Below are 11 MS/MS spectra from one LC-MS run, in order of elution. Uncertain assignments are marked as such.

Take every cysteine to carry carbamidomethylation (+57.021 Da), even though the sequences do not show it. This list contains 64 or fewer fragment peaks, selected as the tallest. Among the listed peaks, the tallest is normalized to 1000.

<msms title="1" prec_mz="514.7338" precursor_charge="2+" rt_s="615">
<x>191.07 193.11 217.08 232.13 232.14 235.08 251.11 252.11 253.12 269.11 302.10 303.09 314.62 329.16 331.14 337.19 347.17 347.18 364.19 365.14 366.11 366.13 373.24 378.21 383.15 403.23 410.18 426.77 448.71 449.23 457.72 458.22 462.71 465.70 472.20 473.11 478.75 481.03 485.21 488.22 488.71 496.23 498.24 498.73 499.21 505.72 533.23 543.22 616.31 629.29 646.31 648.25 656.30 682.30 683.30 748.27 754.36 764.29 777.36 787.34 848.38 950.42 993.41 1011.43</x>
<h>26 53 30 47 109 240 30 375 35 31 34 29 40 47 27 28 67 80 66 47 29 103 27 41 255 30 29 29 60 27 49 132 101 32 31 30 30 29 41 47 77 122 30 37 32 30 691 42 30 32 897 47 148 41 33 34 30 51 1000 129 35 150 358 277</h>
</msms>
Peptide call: unassigned

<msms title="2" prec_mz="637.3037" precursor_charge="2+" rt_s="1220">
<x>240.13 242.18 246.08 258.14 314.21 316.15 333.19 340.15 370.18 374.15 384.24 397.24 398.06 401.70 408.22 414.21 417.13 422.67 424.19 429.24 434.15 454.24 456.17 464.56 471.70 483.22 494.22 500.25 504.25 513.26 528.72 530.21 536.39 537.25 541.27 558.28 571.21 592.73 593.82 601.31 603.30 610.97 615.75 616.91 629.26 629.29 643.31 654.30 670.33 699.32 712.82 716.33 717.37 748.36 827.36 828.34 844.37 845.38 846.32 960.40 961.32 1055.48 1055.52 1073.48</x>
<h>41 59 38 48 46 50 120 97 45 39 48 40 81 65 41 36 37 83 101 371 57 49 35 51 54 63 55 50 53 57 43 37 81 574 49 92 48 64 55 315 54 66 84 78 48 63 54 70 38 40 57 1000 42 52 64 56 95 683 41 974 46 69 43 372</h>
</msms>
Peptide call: no confident match

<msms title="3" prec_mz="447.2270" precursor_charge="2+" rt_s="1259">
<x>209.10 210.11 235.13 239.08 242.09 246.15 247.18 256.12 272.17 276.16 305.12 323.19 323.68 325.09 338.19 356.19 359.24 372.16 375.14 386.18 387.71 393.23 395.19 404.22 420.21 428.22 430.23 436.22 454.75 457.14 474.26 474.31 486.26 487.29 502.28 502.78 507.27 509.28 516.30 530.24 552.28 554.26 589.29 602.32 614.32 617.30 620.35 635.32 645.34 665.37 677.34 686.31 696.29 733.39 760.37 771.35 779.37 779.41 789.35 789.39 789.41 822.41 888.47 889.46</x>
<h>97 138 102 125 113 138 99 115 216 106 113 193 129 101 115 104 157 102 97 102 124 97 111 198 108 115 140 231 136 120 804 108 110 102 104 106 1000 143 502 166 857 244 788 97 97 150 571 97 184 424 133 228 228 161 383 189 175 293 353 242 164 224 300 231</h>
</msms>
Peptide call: DGTIAFNR (tentative)
Interpreted peaks:
mz,ion
436.22,y3
507.27,y4
620.35,y5

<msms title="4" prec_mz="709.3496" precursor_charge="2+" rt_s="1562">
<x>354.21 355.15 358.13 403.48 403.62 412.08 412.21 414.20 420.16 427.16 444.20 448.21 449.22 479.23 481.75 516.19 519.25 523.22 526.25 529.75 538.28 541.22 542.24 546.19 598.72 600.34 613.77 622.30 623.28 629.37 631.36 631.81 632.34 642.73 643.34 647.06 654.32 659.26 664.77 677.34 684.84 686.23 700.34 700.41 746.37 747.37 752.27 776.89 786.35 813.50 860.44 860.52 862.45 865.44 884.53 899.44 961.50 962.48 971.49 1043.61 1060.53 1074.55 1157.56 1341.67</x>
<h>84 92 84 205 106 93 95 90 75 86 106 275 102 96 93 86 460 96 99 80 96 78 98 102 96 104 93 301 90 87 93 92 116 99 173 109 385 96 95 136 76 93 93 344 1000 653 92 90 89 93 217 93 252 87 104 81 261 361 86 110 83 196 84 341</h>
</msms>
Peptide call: no peptide assigned

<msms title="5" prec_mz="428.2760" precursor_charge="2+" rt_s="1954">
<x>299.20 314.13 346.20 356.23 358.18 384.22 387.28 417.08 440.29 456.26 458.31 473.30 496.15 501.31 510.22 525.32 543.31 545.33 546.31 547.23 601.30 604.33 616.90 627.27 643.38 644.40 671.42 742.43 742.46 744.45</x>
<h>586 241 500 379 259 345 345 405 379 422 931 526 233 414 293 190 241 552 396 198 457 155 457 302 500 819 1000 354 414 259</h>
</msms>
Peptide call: no reliable match

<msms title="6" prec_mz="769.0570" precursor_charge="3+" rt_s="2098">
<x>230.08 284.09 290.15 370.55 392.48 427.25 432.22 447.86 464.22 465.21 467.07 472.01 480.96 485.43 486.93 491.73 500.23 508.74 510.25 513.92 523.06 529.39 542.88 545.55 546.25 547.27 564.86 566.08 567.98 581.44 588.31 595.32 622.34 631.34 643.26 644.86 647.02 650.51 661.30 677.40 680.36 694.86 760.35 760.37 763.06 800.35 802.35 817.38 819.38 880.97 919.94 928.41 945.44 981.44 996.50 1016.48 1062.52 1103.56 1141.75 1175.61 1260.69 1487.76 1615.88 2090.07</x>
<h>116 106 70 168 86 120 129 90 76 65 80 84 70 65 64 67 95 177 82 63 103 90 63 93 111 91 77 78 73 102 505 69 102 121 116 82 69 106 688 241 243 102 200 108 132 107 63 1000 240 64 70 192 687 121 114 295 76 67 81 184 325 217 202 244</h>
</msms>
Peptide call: no peptide assigned
Seems to contain ions of: VDVLLHPQSADIAQGVDNAADR, charge 3, m/z 768.73; its peaks: y2 290.15, b4 427.25, y4 432.22, b6 677.40, y8 817.38, y9 945.44, y10 1016.48, b11 1175.61, y20 2090.07

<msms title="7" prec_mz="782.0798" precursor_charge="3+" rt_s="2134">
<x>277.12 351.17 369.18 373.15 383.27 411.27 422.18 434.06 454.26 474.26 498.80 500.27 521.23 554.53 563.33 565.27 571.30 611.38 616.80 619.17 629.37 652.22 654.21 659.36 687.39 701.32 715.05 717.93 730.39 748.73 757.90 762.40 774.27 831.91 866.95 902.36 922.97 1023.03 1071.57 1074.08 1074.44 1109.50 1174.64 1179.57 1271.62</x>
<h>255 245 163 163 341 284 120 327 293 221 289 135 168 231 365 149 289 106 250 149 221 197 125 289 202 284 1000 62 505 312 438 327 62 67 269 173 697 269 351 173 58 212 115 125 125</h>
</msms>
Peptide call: TTPSIIAFTDGDERLAGQPAKR (tentative)
Interpreted peaks:
mz,ion
498.80,y9^2+
563.33,y10^2+
922.97,y17^2+
1023.03,y19^2+
1071.57,y20^2+
500.27,b5
369.18,b4-H2O

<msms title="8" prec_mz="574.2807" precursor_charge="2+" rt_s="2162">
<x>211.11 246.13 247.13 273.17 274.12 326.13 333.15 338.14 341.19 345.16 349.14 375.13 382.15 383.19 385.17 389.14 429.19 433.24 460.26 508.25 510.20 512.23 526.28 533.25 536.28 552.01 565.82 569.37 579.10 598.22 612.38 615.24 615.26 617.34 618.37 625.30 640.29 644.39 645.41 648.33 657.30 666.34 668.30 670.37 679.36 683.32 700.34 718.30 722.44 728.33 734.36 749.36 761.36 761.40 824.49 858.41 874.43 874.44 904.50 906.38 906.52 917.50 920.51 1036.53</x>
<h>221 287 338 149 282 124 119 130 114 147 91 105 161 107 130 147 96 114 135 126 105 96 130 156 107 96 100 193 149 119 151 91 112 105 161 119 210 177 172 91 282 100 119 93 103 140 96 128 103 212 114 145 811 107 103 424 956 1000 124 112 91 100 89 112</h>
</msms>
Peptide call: SWIDWQNAK (tentative)
Interpreted peaks:
mz,ion
460.26,y4
761.36,y6
874.44,y7
274.12,b2
246.13,a2

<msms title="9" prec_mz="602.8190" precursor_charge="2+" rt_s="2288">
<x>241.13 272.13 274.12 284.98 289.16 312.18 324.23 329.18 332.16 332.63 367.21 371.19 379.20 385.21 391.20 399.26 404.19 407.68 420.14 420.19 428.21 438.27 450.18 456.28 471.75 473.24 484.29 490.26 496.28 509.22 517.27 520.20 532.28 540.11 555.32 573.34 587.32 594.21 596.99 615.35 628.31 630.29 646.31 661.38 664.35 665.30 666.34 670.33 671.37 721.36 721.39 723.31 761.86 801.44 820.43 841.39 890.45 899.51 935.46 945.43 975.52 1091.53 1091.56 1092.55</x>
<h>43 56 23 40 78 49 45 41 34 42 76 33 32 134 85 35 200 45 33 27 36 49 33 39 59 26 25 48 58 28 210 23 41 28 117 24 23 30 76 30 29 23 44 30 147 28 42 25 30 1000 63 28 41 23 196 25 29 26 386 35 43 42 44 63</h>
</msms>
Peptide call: unknown

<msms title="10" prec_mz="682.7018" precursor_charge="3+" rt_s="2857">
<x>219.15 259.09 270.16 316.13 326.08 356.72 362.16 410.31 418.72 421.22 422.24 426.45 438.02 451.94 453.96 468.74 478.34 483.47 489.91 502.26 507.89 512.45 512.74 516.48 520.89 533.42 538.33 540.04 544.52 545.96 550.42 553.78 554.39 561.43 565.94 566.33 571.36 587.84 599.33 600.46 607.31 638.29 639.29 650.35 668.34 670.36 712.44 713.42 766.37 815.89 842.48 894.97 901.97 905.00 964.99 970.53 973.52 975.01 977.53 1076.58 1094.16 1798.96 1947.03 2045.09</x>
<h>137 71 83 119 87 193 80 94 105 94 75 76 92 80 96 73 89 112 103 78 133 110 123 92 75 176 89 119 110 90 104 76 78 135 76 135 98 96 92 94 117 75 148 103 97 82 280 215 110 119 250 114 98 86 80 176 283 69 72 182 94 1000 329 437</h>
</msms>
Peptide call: none found

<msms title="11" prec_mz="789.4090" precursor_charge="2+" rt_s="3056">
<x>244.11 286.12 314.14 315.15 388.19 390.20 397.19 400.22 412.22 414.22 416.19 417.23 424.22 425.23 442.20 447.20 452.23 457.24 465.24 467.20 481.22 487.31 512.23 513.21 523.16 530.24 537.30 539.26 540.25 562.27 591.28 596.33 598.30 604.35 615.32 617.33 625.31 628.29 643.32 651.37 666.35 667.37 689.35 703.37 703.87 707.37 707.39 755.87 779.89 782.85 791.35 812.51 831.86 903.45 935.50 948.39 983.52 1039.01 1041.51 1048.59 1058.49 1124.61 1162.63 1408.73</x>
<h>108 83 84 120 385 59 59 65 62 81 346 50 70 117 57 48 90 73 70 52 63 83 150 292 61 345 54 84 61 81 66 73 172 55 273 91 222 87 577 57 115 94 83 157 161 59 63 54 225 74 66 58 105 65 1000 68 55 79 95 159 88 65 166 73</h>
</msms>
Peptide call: no peptide assigned

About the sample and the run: Sampled organism(s): Brucella abortus. Sample details: material: cell lysate; extract: Strep-tag affinity pull-down of MpcA (MagStrep XT beads). Proteolysis: trypsin. Measured on timsTOF Pro.